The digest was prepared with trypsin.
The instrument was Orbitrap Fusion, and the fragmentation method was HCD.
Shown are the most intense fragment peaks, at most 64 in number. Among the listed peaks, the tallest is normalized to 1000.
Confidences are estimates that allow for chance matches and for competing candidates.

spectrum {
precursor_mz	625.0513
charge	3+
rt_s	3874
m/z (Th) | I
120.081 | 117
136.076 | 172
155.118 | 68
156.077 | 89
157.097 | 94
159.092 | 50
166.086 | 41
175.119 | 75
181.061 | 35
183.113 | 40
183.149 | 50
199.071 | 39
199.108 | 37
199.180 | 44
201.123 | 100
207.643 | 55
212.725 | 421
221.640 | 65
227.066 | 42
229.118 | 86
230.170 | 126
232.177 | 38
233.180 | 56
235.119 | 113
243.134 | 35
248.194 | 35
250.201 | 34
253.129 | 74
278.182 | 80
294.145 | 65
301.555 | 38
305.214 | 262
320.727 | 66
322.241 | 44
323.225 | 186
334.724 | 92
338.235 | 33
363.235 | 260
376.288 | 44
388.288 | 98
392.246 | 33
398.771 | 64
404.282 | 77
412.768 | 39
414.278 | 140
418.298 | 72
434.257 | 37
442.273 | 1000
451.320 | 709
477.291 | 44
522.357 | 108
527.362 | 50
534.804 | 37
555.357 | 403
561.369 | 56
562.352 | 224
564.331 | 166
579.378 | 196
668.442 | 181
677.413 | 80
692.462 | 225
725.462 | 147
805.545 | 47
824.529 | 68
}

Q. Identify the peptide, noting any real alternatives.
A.
- (tmtpro)-HLLGVEDLLQK(tmtpro)	high

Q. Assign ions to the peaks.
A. {"157.10": "internal GV", "201.12": "internal VE-CO", "221.64": "b1++", "229.12": "internal VE", "278.18": "b2++", "305.21": "cleaved tag", "334.72": "b3++", "363.24": "b4++", "412.77": "b5++", "414.28": "a1+", "442.27": "b1+", "451.32": "y1+", "477.29": "b6++", "527.36": "a2+", "534.80": "b7++", "555.36": "b2+", "561.37": "y2-H2O+", "562.35": "y2-NH3+", "579.38": "y2+", "668.44": "b3+", "692.46": "y3+", "725.46": "b4+", "805.55": "y4+", "824.53": "b5+"}

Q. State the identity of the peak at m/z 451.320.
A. For m/z 451.320, the assignment is y1+: the last residue (K), charge 1+.